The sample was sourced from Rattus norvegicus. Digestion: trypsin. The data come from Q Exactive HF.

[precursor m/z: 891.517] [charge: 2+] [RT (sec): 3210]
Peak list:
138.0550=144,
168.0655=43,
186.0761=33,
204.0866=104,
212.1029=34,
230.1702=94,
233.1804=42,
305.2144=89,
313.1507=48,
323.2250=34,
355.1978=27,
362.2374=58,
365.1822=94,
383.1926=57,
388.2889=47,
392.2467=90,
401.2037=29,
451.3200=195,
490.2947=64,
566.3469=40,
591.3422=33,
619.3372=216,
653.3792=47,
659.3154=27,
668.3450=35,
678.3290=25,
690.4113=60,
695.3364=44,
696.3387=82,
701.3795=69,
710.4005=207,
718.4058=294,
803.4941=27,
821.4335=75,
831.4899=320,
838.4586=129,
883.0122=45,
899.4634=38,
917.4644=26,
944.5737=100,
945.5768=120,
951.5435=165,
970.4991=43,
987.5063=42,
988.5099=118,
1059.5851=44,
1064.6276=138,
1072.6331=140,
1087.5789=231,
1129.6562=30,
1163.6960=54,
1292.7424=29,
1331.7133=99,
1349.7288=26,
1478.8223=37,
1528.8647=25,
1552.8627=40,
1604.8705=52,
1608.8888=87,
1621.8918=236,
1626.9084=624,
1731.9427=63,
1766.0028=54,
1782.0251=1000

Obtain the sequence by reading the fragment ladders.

The neutral mass calculated from the precursor m/z 891.517 and charge 2+ is 1781.019 Da.

y ions read from the C-terminal end; the starting point is water plus a proton (19.018):
y1 451.3200: +432.3022 = K(+304.21)
y2 566.3469: +115.0269 = D
y3 653.3792: +87.0323 = S
y4 710.4005: +57.0213 = G
y5 838.4586: +128.0581 = Q
y6 951.5435: +113.0849 = L/I
y7 1064.6276: +113.0841 = L/I
y8 1163.6960: +99.0684 = V
y9 1292.7424: +129.0464 = E
Whole peptide (MH+) minus the last y ion: 489.28 = possibly A + N, or G + Q, after taking off the terminal +304.21

The b ladder begins at 1.007 (a proton) and is read from the N-terminus:
b1 362.2374: +361.2301 = G with the terminal +304.21
b2 490.2947: +128.0573 = Q
b3 619.3372: +129.0425 = E
b4 718.4058: +99.0686 = V
b5 831.4899: +113.0841 = L/I
b6 944.5737: +113.0838 = L/I
b7 1072.6331: +128.0594 = Q
b8 1129.6562: +57.0231 = G
b10 1331.7133: +202.0571 = possibly D + S
MH+ less water exceeds the last b ion by 432.30, corresponding to K(+304.21)

The matched sequence, (tmtpro)-GQEVLLQGSDK(tmtpro), has a theoretical mass of 1781.018 Da. The mass differences alone cannot distinguish L from I.

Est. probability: 99%
Annotation:
* 305.2144 = whole tag
* 362.2374 = b1
* 451.3200 = y1
* 490.2947 = b2
* 566.3469 = y2
* 591.3422 = a3
* 619.3372 = b3
* 653.3792 = y3
* 690.4113 = a4
* 701.3795 = b4-NH3
* 710.4005 = y4
* 718.4058 = b4
* 803.4941 = a5
* 821.4335 = y5-NH3
* 831.4899 = b5
* 838.4586 = y5
* 944.5737 = b6
* 951.5435 = y6
* 1064.6276 = y7
* 1072.6331 = b7
* 1129.6562 = b8
* 1163.6960 = y8
* 1292.7424 = y9
* 1331.7133 = b10
* 1782.0251 = p